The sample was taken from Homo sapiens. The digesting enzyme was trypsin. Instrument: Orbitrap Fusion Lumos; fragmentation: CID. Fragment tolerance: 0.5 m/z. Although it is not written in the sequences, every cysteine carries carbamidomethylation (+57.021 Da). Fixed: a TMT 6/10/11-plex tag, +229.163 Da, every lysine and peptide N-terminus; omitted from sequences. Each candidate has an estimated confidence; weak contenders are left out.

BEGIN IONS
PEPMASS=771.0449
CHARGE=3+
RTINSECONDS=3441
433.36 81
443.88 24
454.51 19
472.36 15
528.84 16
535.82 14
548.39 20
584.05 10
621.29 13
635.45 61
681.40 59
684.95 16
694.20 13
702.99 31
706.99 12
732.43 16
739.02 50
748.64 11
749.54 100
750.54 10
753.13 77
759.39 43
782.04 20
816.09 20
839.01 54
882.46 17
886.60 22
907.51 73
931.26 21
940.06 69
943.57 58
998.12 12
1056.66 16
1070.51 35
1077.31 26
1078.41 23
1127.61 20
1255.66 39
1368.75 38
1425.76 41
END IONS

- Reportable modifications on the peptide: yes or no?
  No, there is none to report.

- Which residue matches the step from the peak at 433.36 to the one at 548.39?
  Difference 115.03, in line with aspartate (D) (residue mass 115.03).

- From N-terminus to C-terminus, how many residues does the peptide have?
  It contains 17 residues.

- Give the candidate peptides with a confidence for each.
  {"SFGCPEYGQLGHNSDGK": "99%"}

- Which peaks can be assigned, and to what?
  433.36 (y_2 +GK), 548.39 (y_3 +D), 635.45 (y_4 +S), 749.54 (y_5 +N), 886.60 (y_6 +H), 443.88 (y_6^2+), 943.57 (y_7 +G), 472.36 (y_7^2+), 1056.66 (y_8 +L), 528.84 (y_8^2+), 621.29 (y_10^2+ +GQ), 702.99 (y_11^2+ +Y), 816.09 (y_13^2+ +PE), 998.12 (y_16^2+ +FGC), 681.40 (b_4), 907.51 (b_6 +PE), 454.51 (b_6^2+), 1070.51 (b_7 +Y), 535.82 (b_7^2+), 1127.61 (b_8 +G), 1255.66 (b_9 +Q), 1368.75 (b_10 +L), 684.95 (b_10^2+), 1425.76 (b_11 +G), 782.04 (b_12^2+ +H), 839.01 (b_13^2+ +N), 882.46 (b_14^2+ +S), 940.06 (b_15^2+ +D), 732.43 (y_5-17), 584.05 (y_9-18^2+), 931.26 (b_15-18^2+), 750.54 (y_5 M+1)

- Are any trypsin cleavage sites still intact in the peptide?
  It has none.

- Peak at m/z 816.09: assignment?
  The annotation at m/z 816.09 is y_13^2+, which stands for the last 13 residues (PEYGQLGHNSDGK), charge 2+.